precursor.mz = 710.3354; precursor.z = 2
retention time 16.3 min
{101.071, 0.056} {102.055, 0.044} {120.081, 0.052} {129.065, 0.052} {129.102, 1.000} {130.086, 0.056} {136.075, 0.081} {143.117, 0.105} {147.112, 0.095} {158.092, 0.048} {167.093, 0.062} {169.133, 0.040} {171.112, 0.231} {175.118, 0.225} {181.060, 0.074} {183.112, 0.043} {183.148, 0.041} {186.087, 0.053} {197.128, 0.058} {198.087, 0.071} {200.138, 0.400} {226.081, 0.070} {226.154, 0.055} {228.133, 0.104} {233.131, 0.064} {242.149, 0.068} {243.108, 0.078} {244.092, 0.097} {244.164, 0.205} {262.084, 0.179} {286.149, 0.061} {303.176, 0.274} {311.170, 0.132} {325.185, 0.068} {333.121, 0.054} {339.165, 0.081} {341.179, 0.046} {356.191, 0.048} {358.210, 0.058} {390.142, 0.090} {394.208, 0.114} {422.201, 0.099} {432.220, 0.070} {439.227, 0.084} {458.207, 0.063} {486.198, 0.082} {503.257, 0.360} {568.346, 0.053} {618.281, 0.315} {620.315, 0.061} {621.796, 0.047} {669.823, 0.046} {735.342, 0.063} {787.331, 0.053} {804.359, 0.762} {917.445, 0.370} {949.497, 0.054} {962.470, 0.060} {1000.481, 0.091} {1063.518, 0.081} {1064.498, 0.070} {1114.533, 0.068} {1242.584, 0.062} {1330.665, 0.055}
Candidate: IGANM(ox)IWDAEQR
Probability correct: 99%
Modified residues: oxidation on M5 | Formula: C60H94N18O20S | Calculated mass: 1418.6612 Da | Precursor mass error: -3.5 ppm | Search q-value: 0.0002 | Measured neutral mass: 1418.656 Da
Identified fragments:
imm Q	101.071
imm E	102.055
int(GA)	129.065
a2	143.117
y1-NH3	158.092
b2	171.112
y1	175.118
int(AN)	186.087
b3	242.149
int(GAN)	243.108
int(NM(ox))	262.084
y2-NH3	286.149
y2	303.176
int(ANM(ox))	333.121
b4-NH3	339.165
b4	356.191
int(GANM(ox))	390.142
y3	432.220
b5-CH4SO	439.227
b5-NH3	486.198
y4	503.257
y5	618.281
y6-NH3	787.331
y6	804.359
y7	917.445
y8-CH4SO	1000.481
y11-CH4SO	1242.584

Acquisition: Digestion of the proteins employed trypsin. Instrument: Q Exactive HF (fragmentation by HCD).